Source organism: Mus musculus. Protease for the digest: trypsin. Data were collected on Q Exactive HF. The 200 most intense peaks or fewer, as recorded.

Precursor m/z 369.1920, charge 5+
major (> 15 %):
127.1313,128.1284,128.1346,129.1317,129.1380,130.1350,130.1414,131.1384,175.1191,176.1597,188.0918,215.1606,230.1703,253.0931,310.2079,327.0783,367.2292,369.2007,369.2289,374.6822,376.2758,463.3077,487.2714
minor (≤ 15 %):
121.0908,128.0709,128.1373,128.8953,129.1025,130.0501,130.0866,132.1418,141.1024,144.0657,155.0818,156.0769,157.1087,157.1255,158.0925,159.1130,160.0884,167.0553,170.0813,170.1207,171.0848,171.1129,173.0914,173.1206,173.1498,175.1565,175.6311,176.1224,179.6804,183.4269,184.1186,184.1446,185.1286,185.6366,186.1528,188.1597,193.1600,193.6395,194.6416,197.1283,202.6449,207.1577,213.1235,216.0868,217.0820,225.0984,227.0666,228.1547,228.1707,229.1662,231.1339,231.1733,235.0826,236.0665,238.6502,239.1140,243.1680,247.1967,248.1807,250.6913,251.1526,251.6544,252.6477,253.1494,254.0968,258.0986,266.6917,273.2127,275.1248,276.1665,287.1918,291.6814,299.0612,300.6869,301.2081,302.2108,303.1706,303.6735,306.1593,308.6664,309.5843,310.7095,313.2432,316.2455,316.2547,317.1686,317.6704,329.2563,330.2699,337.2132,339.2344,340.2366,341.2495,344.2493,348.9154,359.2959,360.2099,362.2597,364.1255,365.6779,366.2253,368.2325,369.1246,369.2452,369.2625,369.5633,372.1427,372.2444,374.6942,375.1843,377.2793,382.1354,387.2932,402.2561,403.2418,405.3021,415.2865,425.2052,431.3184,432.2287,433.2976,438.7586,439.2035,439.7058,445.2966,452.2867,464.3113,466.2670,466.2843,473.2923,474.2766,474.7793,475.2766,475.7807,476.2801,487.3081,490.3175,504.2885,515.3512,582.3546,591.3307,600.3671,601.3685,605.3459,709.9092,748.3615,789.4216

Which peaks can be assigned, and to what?
| m/z | ion |
|---|---|
| 376.2758 | y1 +K[TMT6plex] |
| 463.3077 | y2 +S |
| 600.3671 | y3 +H |
| 300.6869 | y3++ |
| 367.2292 | b1 +[TMT6plex]-H |
| 184.1186 | b1++ |
| 504.2885 | b2 +H |
| 252.6477 | b2++ |
| 317.1686 | b3++ +E |
| 748.3615 | b4 +D |
| 374.6822 | b4++ |
| 439.2035 | b5++ +E |
| 445.2966 | y2-H2O |
| 582.3546 | y3-H2O |
| 291.6814 | y3-H2O++ |
| 360.2099 | y4-H2O++ |
| 365.6779 | b4-H2O++ |
| 339.2344 | a1 |
| 364.1255 | int. HED-H2O |
| 382.1354 | int. HED |
| 230.1703 | tag ion |
| 127.1313 | tag reporter |
| 128.1284 | tag reporter |
| 128.1346 | tag reporter |
| 128.1373 | tag reporter |
| 129.1317 | tag reporter |
| 129.1380 | tag reporter |
| 130.1350 | tag reporter |
| 130.1414 | tag reporter |
| 131.1384 | tag reporter |
| 132.1418 | tag reporter 13C |
| 231.1733 | tag ion 13C |
| 253.1494 | b2++ 13C |
| 317.6704 | b3++ 13C |
| 340.2366 | a1 13C |
| 368.2325 | b1 13C |
| 375.1843 | b4++ 13C |
| 377.2793 | y1 13C |
| 439.7058 | b5++ 13C |
| 464.3113 | y2 13C |
| 601.3685 | y3 13C |

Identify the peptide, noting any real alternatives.
[TMT6plex]-HHEDEIDHHSK[TMT6plex]
How sure: very strong, 99%
Lower-ranked matches: none

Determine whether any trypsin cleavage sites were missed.
No.

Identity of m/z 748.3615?
At m/z 748.3615 the ion is b4, which denotes the first 4 residues (HHED), charge 1+.